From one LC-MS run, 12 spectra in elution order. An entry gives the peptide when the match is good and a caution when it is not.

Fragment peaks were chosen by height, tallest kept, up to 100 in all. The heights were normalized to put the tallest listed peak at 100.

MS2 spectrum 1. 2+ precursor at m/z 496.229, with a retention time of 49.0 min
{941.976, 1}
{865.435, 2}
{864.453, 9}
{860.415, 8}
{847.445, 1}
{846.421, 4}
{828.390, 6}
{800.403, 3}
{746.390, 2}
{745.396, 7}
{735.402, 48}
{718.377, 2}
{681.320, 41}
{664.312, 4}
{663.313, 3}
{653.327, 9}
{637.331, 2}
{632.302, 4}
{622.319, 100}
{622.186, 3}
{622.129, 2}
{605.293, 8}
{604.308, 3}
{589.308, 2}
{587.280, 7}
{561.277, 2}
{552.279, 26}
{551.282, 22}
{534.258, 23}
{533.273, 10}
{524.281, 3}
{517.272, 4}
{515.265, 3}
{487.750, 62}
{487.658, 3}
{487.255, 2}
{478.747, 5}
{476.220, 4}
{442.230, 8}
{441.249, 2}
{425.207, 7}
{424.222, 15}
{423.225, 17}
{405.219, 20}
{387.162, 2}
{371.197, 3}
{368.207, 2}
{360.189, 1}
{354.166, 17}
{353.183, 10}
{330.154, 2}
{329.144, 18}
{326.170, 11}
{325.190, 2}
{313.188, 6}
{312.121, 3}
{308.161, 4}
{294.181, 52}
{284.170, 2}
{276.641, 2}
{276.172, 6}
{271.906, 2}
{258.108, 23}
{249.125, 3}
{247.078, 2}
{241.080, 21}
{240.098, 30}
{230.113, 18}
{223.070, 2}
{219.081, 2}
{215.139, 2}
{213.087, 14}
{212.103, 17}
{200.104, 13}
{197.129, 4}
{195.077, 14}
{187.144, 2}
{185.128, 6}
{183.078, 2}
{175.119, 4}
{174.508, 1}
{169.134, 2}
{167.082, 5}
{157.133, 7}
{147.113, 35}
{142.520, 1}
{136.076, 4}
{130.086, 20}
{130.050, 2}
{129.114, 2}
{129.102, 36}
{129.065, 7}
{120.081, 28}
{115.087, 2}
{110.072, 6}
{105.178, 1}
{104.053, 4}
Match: MDIDNVER
Confidence: fairly high, 90%
Explained intensity: 4% | Bonds covered: 5 of 7 | Protein: Phospholipid-transporting ATPase ABCA1 (Abca1, P41233)
What each peak is:
| m/z | ion |
|---|---|
| 860.415 | y7 |
| 745.396 | y6 |
| 104.053 | imm M |
| 632.302 | y5 |
| 517.272 | y4 |
| 175.119 | y1 |
| 129.114 | imm R |
| 247.078 | b2 |
| 219.081 | a2 |
Likely also present: QEIAQEFK (2+), giving y1 147.113, b2 258.108, y2 294.181, b3 371.197, y3 423.225, b4 442.230, y4 551.282, y5 622.319, y6 735.402, y7 864.453

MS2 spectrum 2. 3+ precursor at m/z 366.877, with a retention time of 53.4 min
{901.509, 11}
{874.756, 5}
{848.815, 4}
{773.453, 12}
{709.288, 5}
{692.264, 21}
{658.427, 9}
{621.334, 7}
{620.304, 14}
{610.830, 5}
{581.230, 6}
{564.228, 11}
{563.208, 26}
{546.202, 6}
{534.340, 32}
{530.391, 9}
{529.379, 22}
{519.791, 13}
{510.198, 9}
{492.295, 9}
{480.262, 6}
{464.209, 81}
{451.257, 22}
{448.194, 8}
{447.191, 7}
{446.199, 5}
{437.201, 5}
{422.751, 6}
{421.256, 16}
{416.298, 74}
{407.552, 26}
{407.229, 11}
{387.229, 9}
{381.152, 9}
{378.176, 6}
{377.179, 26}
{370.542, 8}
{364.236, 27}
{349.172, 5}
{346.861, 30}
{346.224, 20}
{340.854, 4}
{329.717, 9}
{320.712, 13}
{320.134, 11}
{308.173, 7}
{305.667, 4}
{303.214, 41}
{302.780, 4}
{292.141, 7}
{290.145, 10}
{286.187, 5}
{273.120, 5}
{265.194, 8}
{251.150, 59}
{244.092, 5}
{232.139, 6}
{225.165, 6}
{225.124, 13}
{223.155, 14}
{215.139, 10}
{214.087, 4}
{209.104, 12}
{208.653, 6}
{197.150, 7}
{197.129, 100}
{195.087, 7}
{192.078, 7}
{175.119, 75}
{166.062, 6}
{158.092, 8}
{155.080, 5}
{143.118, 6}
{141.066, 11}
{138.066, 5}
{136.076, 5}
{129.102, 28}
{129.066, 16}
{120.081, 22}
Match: [Gln->pyro-Glu]-QESLELIRK
Confidence: fairly high, 90%
Explained intensity: 19% | Bonds covered: 4 of 8 | Protein: Complement C3 (C3, Q2UVX4)
What each peak is:
| m/z | ion |
|---|---|
| 416.298 | y3 |
| 303.214 | y2 |
| 129.102 | y1-H2O |
| 529.379 | y4 |
| 421.256 | y7-NH3^2 |
| 320.712 | y5-H2O^2 |
| 658.427 | y5 |
| 329.717 | y5^2 |
| 265.194 | y4^2 |
| 208.653 | y3^2 |
| 286.187 | y2-NH3 |

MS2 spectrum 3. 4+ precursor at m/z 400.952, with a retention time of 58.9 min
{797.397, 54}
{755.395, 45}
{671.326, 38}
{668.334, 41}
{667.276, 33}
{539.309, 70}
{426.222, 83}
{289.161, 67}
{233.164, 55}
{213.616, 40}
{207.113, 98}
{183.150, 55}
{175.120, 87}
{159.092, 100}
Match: FIKDNWEELHNR
Confidence: fairly high, 90%
Explained intensity: 64% | Bonds covered: 5 of 11 | Protein: Puromycin-sensitive aminopeptidase (Npepps, Q11011)
What each peak is:
| m/z | ion |
|---|---|
| 159.092 | imm W |
| 175.120 | y1 |
| 426.222 | y3 |
| 539.309 | y4 |
| 289.161 | y2 |
| 233.164 | a2 |
| 797.397 | y6 |
| 213.616 | y3^2 |

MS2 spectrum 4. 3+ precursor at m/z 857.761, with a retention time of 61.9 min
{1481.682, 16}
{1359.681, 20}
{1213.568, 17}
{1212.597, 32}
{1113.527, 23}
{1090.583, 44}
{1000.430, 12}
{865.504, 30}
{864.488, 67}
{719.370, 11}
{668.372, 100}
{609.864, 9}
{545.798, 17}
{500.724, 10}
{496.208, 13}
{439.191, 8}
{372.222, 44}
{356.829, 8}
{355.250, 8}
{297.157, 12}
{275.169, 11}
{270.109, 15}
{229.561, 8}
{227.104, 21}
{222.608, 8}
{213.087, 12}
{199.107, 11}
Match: AGKEQGGNEELVGPDPEPVPAQPQK
Confidence: fairly high, 90%
Explained intensity: 80% | Bonds covered: 8 of 24
What each peak is:
| m/z | ion |
|---|---|
| 668.372 | y6 |
| 864.488 | y8 |
| 372.222 | y3 |
| 1090.583 | y10 |
| 1212.597 | b12 |
| 1113.527 | b11 |
| 227.104 | internal PE |
| 1359.681 | y13 |
| 545.798 | y10^2 |
| 1481.682 | b15 |
| 270.109 | internal GPD |
| 1000.430 | b10 |
| 297.157 | internal PAQ |
| 213.087 | internal PD |
| 199.107 | internal PE-CO |
| 275.169 | y2 |
| 500.724 | b10^2 |

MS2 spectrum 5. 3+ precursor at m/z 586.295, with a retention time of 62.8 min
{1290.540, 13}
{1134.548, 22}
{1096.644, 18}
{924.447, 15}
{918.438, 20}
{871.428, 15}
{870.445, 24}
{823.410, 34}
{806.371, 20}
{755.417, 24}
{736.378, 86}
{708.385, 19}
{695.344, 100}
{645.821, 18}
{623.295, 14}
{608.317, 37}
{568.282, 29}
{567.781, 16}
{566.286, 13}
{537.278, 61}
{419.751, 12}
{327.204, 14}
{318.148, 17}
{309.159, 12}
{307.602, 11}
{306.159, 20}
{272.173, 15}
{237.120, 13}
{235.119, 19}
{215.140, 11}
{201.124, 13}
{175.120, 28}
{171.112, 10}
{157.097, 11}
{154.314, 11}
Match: APHPYGLPTQSAGAYAR
Confidence: high, 99%
Explained intensity: 61% | Bonds covered: 9 of 16 | Protein: Protein c-Fos (Fos, P01101)
What each peak is:
| m/z | ion |
|---|---|
| 695.344 | y7 |
| 736.378 | b7 |
| 537.278 | y5 |
| 608.317 | y6 |
| 823.410 | y8 |
| 175.120 | y1 |
| 806.371 | y8-NH3 |
| 306.159 | b3 |
| 708.385 | a7 |
| 235.119 | internal PH |
| 318.148 | internal PYG |
| 924.447 | y9 |
| 623.295 | b6 |
| 566.286 | b11-H2O^2 |
| 171.112 | internal GL |

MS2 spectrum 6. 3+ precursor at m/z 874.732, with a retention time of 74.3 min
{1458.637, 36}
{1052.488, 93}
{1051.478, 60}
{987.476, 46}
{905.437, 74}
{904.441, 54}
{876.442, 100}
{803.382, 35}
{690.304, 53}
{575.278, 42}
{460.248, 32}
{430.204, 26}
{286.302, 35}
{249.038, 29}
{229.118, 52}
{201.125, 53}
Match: VEEANKAEENGSEALM[Oxidation]TLDDQANK
Confidence: fairly high, 90%
Explained intensity: 56% | Bonds covered: 8 of 23 | Protein: Disabled homolog 2 (Dab2, P98078)
What each peak is:
| m/z | ion |
|---|---|
| 1051.478 | y9 |
| 904.441 | y8 |
| 690.304 | y6 |
| 201.125 | a2 |
| 229.118 | b2 |
| 987.476 | y9-CH4SO |
| 575.278 | y5 |
| 1458.637 | b14 |
| 803.382 | y7 |
| 460.248 | y4 |

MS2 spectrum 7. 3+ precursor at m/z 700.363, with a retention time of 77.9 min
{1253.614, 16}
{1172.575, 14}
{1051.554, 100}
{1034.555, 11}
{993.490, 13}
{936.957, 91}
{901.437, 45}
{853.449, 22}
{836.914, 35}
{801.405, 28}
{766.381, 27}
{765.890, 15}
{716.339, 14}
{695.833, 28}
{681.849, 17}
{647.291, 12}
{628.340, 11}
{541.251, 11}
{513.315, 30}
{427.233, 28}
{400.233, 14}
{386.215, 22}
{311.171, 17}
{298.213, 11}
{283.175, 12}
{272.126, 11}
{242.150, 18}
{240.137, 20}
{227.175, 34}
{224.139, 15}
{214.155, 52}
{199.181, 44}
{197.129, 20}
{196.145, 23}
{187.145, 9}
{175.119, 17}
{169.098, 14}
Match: LLAEAAVELQEENTRQER
Confidence: fairly high, 90%
Explained intensity: 40% | Bonds covered: 7 of 17 | Protein: Abscission/NoCut checkpoint regulator (Zfyve19, Q9DAZ9)
What each peak is:
| m/z | ion |
|---|---|
| 936.957 | y16^2 |
| 901.437 | y15^2 |
| 199.181 | a2 |
| 836.914 | y14^2 |
| 227.175 | b2 |
| 801.405 | y13^2 |
| 386.215 | internal TRQ |
| 175.119 | y1 |
| 716.339 | y11^2 |
| 993.490 | y17^2 |
| 272.126 | internal AEA |
| 298.213 | b3 |
Likely also present: QLPAAAPDKTEVTGDHIPTPQDLPQR (4+), giving b2 242.150, y3 400.233, y4 513.315, y5 628.340, y7 853.449, y9 1051.554

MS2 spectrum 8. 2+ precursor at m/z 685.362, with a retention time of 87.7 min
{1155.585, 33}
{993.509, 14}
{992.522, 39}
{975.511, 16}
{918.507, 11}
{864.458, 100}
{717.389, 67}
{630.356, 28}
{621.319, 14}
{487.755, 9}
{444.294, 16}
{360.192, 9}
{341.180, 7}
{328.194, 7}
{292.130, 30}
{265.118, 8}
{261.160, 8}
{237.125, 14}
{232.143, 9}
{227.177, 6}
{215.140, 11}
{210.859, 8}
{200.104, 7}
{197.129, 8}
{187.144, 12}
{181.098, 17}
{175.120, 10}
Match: LTYQFSGEVLGR
Confidence: high, 99%
Explained intensity: 79% | Bonds covered: 8 of 11 | Protein: Transcription factor PU.1 (Spi1, P17433)
What each peak is:
| m/z | ion |
|---|---|
| 864.458 | y8 |
| 717.389 | y7 |
| 992.522 | y9 |
| 1155.585 | y10 |
| 292.130 | internal YQ |
| 630.356 | y6 |
| 444.294 | y4 |
| 237.125 | internal TY-CO |
| 187.144 | a2 |
| 215.140 | b2 |
| 175.120 | y1 |
| 487.755 | y9-H2O^2 |
| 360.192 | b3-H2O |
| 232.143 | y2 |
| 265.118 | internal TY |
| 197.129 | b2-H2O |
| 328.194 | y3-NH3 |

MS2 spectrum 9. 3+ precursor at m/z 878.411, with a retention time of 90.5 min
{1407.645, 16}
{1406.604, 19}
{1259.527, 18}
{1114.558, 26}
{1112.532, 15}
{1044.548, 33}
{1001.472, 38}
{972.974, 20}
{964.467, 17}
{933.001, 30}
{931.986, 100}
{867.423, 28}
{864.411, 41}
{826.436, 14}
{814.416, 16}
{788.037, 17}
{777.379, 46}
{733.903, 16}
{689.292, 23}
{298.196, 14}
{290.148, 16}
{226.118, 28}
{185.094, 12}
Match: TTAHYDPDTQEFILHSPDFEAAK
Confidence: fairly high, 90%
Explained intensity: 43% | Bonds covered: 7 of 22 | Protein: Peroxisomal acyl-coenzyme A oxidase 3 (Acox3, Q9EPL9)
What each peak is:
| m/z | ion |
|---|---|
| 777.379 | y7 |
| 864.411 | y8 |
| 1001.472 | y9 |
| 1114.558 | y10 |
| 689.292 | b6 |
| 972.974 | y17^2 |
| 1406.604 | b12 |
| 1259.527 | b11 |
| 964.467 | y17-NH3^2 |
| 185.094 | b2-H2O |

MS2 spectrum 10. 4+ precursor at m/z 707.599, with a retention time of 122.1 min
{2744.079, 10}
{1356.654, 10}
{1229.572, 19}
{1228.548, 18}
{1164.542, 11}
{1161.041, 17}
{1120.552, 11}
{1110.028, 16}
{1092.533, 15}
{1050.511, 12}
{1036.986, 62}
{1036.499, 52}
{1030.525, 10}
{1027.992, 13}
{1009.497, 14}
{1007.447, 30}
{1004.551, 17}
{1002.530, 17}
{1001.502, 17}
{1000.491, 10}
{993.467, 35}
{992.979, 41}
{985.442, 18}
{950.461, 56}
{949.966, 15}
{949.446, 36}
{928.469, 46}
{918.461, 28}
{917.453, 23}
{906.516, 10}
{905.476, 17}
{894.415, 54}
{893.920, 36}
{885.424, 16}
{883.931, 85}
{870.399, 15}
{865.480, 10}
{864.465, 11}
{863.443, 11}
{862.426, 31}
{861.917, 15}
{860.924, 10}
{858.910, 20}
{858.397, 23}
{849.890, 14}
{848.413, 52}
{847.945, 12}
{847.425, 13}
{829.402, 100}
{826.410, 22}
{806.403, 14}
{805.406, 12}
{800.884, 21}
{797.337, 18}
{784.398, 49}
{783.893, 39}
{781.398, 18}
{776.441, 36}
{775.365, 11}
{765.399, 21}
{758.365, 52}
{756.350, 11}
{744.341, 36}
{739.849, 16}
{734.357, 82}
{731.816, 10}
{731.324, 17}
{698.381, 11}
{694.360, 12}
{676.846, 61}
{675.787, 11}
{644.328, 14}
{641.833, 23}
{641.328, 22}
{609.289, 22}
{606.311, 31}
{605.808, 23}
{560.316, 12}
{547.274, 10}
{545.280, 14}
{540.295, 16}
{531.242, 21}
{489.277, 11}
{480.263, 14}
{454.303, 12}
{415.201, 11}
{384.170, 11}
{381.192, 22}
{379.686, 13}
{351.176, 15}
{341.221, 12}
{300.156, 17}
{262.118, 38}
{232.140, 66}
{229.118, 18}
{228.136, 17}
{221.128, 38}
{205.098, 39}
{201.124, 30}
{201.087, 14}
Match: HM[Oxidation]VFLGGAVLADIMKDKDNFWM[Oxidation]TR
Confidence: high, 99%
Explained intensity: 33% | Bonds covered: 16 of 23 | Protein: Actin-related protein 2 (Actr2, P61161)
What each peak is:
| m/z | ion |
|---|---|
| 829.402 | b8 |
| 950.461 | y15^2 |
| 894.415 | y14^2+i |
| 758.365 | b7 |
| 928.469 | b9 |
| 744.341 | y11^2 |
| 893.920 | y14^2 |
| 862.426 | y14-CH4SO^2+i |
| 918.461 | y15-CH4SO^2 |
| 858.397 | y13^2 |
| 609.289 | y4 |
| 531.242 | b4 |
| 800.884 | y12^2 |
| 765.399 | b8-CH4SO |
| 1228.548 | y9 |
| 300.156 | internal LAD |
| 228.136 | internal LGG |
| 861.917 | y14-CH4SO^2 |
| 351.176 | b6^2 |
| 1092.533 | y19^2 |
| 870.399 | y6 |
| 849.890 | y13-NH3^2 |
| 545.280 | y4-CH4SO |
| 644.328 | b5 |
| 1027.992 | b19-NH3^2 |
| 379.686 | b7^2 |
| 341.221 | internal GAVL |
| 1164.542 | y9-CH4SO |
| 384.170 | b3 |
| 756.350 | y5 |
| 415.201 | b8^2 |
| 1356.654 | y10 |

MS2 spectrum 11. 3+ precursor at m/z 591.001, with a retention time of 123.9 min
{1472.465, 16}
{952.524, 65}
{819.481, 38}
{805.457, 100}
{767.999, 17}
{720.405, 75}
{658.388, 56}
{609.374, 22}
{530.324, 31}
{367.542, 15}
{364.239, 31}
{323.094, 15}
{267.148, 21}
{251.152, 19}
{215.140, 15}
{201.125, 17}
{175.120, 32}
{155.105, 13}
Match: LHLLDQVFFQELLR
Confidence: high, 99%
Explained intensity: 75% | Bonds covered: 8 of 13 | Protein: FYVE, RhoGEF and PH domain-containing protein 2 (Fgd2, Q8BY35)
What each peak is:
| m/z | ion |
|---|---|
| 805.457 | y6 |
| 720.405 | b6 |
| 952.524 | y7 |
| 658.388 | y5 |
| 819.481 | b7 |
| 175.120 | y1 |
| 364.239 | b3 |
| 530.324 | y4 |
| 251.152 | b2 |

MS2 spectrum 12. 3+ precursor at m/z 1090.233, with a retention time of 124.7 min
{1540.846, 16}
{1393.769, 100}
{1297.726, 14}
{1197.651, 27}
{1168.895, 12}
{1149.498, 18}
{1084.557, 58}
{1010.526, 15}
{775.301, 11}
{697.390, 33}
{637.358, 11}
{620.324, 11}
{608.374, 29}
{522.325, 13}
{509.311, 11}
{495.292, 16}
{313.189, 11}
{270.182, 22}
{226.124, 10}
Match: GLVAATITPM[Oxidation]TENGEINFPVIGQYVDYLVK
Confidence: low, 60%
What each peak is:
| m/z | ion |
|---|---|
| 1393.769 | y12 |
| 1084.557 | y9 |
| 697.390 | y12^2 |
| 608.374 | b7-H2O |
| 1197.651 | y10 |
| 270.182 | b3 |
| 495.292 | b6-H2O |
| 1540.846 | y13 |
| 1010.526 | y8-NH3 |
| 522.325 | y4 |
| 620.324 | y5-NH3 |
| 637.358 | y5 |

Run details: The specimen is from Mus musculus. Enzyme used for proteolysis: trypsin. The instrument in this experiment was Orbitrap Exploris 480; ions were fragmented by HCD.